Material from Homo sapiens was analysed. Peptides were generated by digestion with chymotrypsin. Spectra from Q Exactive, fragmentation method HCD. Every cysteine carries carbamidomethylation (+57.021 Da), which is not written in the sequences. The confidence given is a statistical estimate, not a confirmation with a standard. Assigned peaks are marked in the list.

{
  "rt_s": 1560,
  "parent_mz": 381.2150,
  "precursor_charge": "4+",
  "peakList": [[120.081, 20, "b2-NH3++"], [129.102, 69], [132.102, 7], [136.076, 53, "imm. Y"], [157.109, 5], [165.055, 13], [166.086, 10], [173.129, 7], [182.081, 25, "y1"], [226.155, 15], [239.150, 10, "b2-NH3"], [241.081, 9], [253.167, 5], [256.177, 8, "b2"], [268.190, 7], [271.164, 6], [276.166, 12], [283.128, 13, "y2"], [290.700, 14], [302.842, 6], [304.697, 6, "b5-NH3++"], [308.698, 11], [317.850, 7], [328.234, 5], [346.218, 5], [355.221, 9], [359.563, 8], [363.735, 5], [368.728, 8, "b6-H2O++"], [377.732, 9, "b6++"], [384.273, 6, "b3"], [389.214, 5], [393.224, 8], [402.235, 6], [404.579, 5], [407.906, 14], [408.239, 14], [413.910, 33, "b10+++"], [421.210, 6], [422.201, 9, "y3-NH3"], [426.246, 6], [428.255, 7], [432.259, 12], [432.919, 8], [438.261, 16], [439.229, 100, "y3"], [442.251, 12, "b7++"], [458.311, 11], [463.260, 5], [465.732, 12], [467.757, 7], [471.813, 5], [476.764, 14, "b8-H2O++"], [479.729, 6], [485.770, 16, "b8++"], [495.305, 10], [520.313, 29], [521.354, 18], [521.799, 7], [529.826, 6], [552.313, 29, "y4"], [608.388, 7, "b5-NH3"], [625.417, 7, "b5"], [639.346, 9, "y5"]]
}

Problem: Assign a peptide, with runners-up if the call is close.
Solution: VRKIQEESLRTY [0.99]

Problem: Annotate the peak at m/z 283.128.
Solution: Peak at m/z 283.128, assigned y2: the last 2 residues (TY), charge 1+.

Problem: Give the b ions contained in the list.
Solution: b2, b3, b5, b6, b7, b8 and b10.

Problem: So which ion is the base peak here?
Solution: m/z 439.229, ion y3, the last 3 residues (RTY), charge 1+.

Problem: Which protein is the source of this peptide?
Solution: Eukaryotic translation initiation factor 3 subunit C-like protein (EIF3CL, B5ME19), residues 781 to 792; the same sequence is also encoded elsewhere (other genes: 1).